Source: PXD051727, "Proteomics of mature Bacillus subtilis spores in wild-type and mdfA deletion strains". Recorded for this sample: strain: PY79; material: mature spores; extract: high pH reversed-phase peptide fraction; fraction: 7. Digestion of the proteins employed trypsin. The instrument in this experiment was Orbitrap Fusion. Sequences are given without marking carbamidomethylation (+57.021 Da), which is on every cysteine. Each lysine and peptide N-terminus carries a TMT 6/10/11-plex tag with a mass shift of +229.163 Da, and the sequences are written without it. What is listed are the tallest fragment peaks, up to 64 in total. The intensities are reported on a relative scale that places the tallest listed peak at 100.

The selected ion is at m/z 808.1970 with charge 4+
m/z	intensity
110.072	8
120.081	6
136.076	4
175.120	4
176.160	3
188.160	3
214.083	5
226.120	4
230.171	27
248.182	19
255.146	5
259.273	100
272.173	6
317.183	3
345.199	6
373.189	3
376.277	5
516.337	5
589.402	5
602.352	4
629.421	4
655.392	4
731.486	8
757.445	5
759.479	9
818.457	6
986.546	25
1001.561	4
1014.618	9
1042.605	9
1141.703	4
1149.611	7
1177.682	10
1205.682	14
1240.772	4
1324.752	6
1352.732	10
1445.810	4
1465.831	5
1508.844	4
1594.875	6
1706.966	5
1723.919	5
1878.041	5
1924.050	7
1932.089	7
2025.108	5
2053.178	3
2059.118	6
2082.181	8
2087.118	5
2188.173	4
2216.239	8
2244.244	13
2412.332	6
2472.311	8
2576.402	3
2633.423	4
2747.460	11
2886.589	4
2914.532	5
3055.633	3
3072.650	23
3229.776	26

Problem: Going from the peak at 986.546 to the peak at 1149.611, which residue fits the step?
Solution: The difference is 163.065, which corresponds to tyrosine (Y), residue mass 163.063.

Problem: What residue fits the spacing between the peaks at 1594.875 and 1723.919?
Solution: Here the gap is 129.044, a match for glutamate (E) with its residue mass of 129.043.

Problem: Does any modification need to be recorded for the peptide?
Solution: No, nothing to report.

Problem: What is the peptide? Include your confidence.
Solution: DGKPWYFLEEKYPAYGNLVPR
Confidence in the match: almost certain

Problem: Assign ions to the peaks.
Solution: 120.081 = imm(F), 136.076 = imm(Y), 175.120 = y1, 230.171 = cleaved tag, 255.146 = y2-NH3, 272.173 = y2, 345.199 = b1, 655.392 = y6, 731.486 = a3, 759.479 = b3, 818.457 = y7, 986.546 = y9, 1014.618 = a5, 1042.605 = b5, 1149.611 = y10, 1177.682 = a6, 1205.682 = b6, 1465.831 = b8, 1594.875 = b9, 1723.919 = b10, 1878.041 = y14, 2025.108 = y15, 2188.173 = y16, 2216.239 = a12, 2244.244 = b12, 2412.332 = b14, 3229.776 = precursor

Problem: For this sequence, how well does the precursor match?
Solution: The mass error is +0.3 ppm, as the calculated m/z is 808.1968.

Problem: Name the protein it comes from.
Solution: Succinate dehydrogenase flavoprotein subunit (sdhA, P08065), residues 265 to 285.